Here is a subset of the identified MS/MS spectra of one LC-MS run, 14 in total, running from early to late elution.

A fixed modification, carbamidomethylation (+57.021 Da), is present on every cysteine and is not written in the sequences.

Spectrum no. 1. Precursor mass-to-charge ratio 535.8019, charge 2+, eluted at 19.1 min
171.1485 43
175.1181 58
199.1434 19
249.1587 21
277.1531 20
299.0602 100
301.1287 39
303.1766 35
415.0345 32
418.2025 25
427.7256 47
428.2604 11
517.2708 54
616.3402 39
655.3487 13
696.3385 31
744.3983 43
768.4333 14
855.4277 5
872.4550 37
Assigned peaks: y1 = 175.1181, y3 = 303.1766, y4 = 418.2025, y5 = 517.2708, y6 = 616.3402, y7 = 744.3983, y8 = 872.4550, b2 = 199.1434, y8-NH3 = 855.4277, y8-H2O^2 = 427.7256, a2 = 171.1485
Interpretation: VVQQVVDAGR [very high, 99%]
Chemical formula: C45H79N15O15
Backbone bonds with an ion: 7 of 9

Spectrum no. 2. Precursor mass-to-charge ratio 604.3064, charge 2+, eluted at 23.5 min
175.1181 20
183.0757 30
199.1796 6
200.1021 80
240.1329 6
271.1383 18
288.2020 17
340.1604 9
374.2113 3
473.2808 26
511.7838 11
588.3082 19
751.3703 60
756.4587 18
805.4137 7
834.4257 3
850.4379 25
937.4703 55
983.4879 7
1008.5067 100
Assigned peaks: y1 = 175.1181, y3 = 374.2113, y4 = 473.2808, y5 = 588.3082, y6 = 751.3703, y7 = 850.4379, y8 = 937.4703, y9 = 1008.5067, b2 = 200.1021, b3 = 271.1383, b2-NH3 = 183.0757, b4-H2O = 340.1604
Interpretation: AQASVYDVAQR [very high, 99%]
Chemical formula: C51H82N16O18
Backbone bonds with an ion: 8 of 10

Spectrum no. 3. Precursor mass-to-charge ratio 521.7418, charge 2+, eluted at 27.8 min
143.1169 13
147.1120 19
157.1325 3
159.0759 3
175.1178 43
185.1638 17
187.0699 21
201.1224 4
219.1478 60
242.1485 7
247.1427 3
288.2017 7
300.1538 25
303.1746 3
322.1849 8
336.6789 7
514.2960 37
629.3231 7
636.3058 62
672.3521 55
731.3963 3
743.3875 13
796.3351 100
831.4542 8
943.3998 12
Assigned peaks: y1 = 175.1178, y2 = 322.1849, y5 = 636.3058, y6 = 796.3351, y7 = 943.3998, b2 = 247.1427, a2 = 219.1478
Interpretation: VFCGQEFR [very high, 98%]
Chemical formula: C46H67N13O13S
Backbone bonds with an ion: 5 of 7

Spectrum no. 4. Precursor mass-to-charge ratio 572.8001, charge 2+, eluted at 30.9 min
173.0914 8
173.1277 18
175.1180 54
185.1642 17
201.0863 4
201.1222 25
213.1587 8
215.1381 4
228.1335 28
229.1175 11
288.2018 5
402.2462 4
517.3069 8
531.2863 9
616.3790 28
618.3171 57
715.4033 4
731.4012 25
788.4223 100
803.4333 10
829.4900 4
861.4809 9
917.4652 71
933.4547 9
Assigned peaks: y1 = 175.1180, y2 = 288.2018, y3 = 402.2462, y4 = 531.2863, y5 = 618.3171, y6 = 731.4012, y7 = 788.4223, y8 = 917.4652, b3 = 228.1335, int(LS-CO) = 173.1277, int(LS) = 201.1222, int(VE) = 229.1175
Interpretation: AGVEGLSENIR [very high, 99%]
Chemical formula: C47H81N15O18
Backbone bonds with an ion: 8 of 10

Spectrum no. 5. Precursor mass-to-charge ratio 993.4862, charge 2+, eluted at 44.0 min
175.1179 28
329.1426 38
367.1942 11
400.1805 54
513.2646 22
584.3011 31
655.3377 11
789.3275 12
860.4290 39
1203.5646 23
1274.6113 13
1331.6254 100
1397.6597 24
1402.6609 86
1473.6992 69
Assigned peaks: y8 = 860.4290, y11 = 1203.5646, y12 = 1274.6113, y13 = 1331.6254, y14 = 1402.6609, y15 = 1473.6992, b3 = 329.1426, b4 = 400.1805, b5 = 513.2646, b6 = 584.3011, b7 = 655.3377
Interpretation: AEQALAAGADEVGGDELIEK [high, 90%]
Chemical formula: C83H136N22O34
Backbone bonds with an ion: 8 of 19

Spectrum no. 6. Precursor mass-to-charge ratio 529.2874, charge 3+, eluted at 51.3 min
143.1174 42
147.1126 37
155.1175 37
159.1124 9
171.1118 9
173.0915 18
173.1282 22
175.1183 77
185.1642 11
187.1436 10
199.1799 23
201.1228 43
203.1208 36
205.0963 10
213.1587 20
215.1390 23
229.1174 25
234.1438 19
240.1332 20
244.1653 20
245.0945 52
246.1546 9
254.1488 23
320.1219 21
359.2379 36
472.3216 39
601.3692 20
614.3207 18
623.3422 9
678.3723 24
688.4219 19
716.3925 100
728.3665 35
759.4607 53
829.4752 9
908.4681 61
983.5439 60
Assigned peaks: y1 = 175.1183, y2 = 246.1546, y3 = 359.2379, y4 = 472.3216, y5 = 601.3692, y6 = 716.3925, y7 = 829.4752, y9 = 983.5439, y12^2 = 678.3723, a2 = 203.1208
Interpretation: VMKPM(+15.99)PGLDELLAR [very high, 98%]
Chemical formula: C69H120N18O20S2
Backbone bonds with an ion: 9 of 13

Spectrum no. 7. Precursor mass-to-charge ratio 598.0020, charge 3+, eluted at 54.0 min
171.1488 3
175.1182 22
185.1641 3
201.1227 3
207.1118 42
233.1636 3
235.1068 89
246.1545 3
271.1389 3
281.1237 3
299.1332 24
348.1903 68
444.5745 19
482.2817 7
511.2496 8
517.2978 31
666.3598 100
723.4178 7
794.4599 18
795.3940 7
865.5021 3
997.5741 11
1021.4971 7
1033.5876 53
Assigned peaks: y1 = 175.1182, y2 = 246.1545, y4 = 482.2817, y6 = 723.4178, y7 = 794.4599, y8 = 865.5021, y10 = 1033.5876, y10^2 = 517.2978, y14^2 = 666.3598, b2 = 235.1068, b3 = 348.1903, a2 = 207.1118, int(AAQ) = 271.1389, int(PGGS) = 299.1332
Interpretation: SFILPGGSPAAAQLHVAR [very high, 99%]
Chemical formula: C81H130N24O22
Backbone bonds with an ion: 10 of 17

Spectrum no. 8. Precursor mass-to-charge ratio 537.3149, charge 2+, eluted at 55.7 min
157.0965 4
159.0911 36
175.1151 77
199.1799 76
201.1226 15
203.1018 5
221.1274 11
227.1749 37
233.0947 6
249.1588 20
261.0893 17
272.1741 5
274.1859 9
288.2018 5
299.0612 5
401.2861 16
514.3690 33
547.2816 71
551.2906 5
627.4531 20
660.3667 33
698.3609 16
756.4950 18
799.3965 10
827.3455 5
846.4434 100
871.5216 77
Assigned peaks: y2 = 288.2018, y3 = 401.2861, y4 = 514.3690, y5 = 627.4531, y6 = 756.4950, y7 = 871.5216, b2 = 203.1018
Interpretation: TTDELLLLR [very high, 99%]
Chemical formula: C47H84N12O16
Backbone bonds with an ion: 6 of 8

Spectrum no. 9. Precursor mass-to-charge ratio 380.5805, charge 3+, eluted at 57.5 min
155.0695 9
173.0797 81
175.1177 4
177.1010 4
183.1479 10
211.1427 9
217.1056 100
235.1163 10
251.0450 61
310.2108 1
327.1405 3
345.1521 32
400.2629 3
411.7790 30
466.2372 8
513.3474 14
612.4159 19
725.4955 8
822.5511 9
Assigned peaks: y1 = 175.1177, y3 = 400.2629, y4 = 513.3474, y5 = 612.4159, y6 = 725.4955, y7 = 822.5511, y7^2 = 411.7790, int(PLV) = 310.2108
Interpretation: IGFPLVIKPR [very high, 99%]
Chemical formula: C56H94N14O11
Backbone bonds with an ion: 6 of 9

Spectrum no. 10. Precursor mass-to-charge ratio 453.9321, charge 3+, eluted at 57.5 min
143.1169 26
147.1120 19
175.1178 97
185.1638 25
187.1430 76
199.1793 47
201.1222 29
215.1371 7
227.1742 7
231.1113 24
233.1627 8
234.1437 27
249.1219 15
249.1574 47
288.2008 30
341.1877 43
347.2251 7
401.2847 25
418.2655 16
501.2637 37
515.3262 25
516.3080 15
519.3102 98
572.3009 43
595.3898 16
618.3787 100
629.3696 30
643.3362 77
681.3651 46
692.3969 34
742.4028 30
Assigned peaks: y1 = 147.1120, y2 = 234.1437, y3 = 347.2251, y4 = 418.2655, y5 = 519.3102, y6 = 618.3787, b5 = 501.2637, b6 = 572.3009, b7 = 643.3362, b8 = 742.4028, y4-NH3^2 = 201.1222
Interpretation: KDGSIAAVVTALSK [very high, 99%]
Chemical formula: C59H106N16O20
Backbone bonds with an ion: 9 of 13

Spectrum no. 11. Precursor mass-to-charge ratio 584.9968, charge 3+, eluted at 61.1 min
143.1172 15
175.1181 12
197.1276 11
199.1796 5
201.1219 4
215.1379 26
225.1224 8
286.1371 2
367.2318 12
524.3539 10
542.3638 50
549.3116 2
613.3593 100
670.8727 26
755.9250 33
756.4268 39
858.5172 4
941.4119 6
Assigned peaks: y1 = 175.1181, y5 = 549.3116, y8 = 858.5172, y11^2 = 613.3593, y12^2 = 670.8727, y14^2 = 755.9250, b2-H2O = 225.1224, a2 = 215.1379, int(GID) = 286.1371, y14^2 13C = 756.4268
Interpretation: ELGIDPNRPIVAFVGR [high, 90%]
Chemical formula: C79H129N23O22
Backbone bonds with an ion: 6 of 15

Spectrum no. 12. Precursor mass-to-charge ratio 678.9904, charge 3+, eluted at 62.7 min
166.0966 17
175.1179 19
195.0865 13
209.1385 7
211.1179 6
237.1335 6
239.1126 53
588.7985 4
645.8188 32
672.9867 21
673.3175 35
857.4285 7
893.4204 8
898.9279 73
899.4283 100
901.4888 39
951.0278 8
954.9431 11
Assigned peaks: y1 = 175.1179, y6 = 857.4285, y8^2 = 588.7985, y9^2 = 645.8188, y13^2 = 898.9279, b2 = 239.1126, a2 = 211.1179, precursor-H2O^3 = 672.9867, precursor-NH3^3 = 673.3175, y13^2 13C = 899.4283
Interpretation: HTPFFDNYRPQFYFR [high, 90%]
Chemical formula: C99H127N25O23
Backbone bonds with an ion: 5 of 14

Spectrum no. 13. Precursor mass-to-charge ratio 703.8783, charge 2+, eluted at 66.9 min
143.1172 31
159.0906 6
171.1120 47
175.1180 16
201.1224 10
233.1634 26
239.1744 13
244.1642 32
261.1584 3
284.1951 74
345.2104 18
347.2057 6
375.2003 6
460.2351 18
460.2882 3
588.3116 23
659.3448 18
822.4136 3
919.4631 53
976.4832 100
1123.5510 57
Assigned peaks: y2 = 244.1642, y3 = 345.2104, y5 = 588.3116, y6 = 659.3448, y7 = 822.4136, y8 = 919.4631, y8^2 = 460.2351, y9 = 976.4832, y10 = 1123.5510, b2 = 171.1120, b3 = 284.1951, a2 = 143.1172, int(LF-CO) = 233.1634, int(LF) = 261.1584, immonium W = 159.0906
Interpretation: GLLFGPYAGWTPK [very high, 99%]
Chemical formula: C70H99N15O16
Backbone bonds with an ion: 9 of 12

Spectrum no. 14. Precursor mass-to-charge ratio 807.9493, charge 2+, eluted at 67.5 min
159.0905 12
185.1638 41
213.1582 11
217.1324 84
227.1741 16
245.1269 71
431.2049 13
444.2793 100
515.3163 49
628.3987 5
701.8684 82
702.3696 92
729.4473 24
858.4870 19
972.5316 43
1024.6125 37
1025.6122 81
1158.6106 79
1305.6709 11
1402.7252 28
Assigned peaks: y7 = 729.4473, y8 = 858.4870, y9 = 972.5316, y10 = 1158.6106, y11 = 1305.6709, y12 = 1402.7252, y12^2 = 701.8684, b2 = 213.1582, a2 = 185.1638, int(PFW) = 431.2049, immonium W = 159.0905, y12^2 13C = 702.3696
Interpretation: VLPFWNESIAPTIK [high, 90%]
Chemical formula: C78H119N17O20
Backbone bonds with an ion: 6 of 13

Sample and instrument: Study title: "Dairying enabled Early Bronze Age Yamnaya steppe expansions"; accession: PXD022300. Ancient dental calculus from individuals of the western Eurasian steppe, from the Eneolithic to the Late Bronze Age, was analysed by shotgun palaeoproteomics. The aim was to detect dietary milk proteins and their animal source, and to test whether dairying began at the start of the Early Bronze Age. Each run is one individual's calculus extract. Recorded for this sample: organism: Homo sapiens; material: dental calculus (ancient). Digestion enzyme: trypsin. Source instrument: Q Exactive HF.